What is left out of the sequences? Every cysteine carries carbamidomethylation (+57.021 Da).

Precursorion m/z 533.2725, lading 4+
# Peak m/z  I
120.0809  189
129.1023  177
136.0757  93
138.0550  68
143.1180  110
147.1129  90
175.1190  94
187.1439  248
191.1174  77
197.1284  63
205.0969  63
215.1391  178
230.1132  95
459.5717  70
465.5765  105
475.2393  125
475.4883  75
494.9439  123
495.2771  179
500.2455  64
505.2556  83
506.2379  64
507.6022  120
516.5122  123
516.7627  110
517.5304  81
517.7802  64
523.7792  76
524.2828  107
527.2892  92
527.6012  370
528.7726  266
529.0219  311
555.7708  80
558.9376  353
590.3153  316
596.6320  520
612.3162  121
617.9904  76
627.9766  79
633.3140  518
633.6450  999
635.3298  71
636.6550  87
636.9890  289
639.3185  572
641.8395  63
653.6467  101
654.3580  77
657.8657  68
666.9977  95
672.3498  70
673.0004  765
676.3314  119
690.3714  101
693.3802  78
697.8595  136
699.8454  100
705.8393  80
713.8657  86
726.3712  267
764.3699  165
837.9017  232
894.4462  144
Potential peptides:
- LTQLFEEHQARYGVPADR (0.90)
Modifications: none
Calculated mass: 2129.0654 Da
Cleavages seen: 8 of 17
Observed mass: 2129.061 Da
Peak labels:
- imm F, 120.0809
- imm Y, 136.0757
- y1, 175.1190
- a2, 187.1439
- b2-H2O, 197.1284
- b2, 215.1391
- parent-H2O⁴⁺, 528.7726
- parent-NH3⁴⁺, 529.0219
- y14³⁺, 558.9376
- y15³⁺, 596.6320
- y11²⁺, 635.3298
- y16³⁺, 639.3185
- y17³⁺, 673.0004
- y12²⁺, 699.8454
- y13²⁺, 764.3699
- y14²⁺, 837.9017
- y15²⁺, 894.4462

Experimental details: The sample: run type: standard. The experiment used HCD for fragmentation. Origin: chemical peptide synthesis.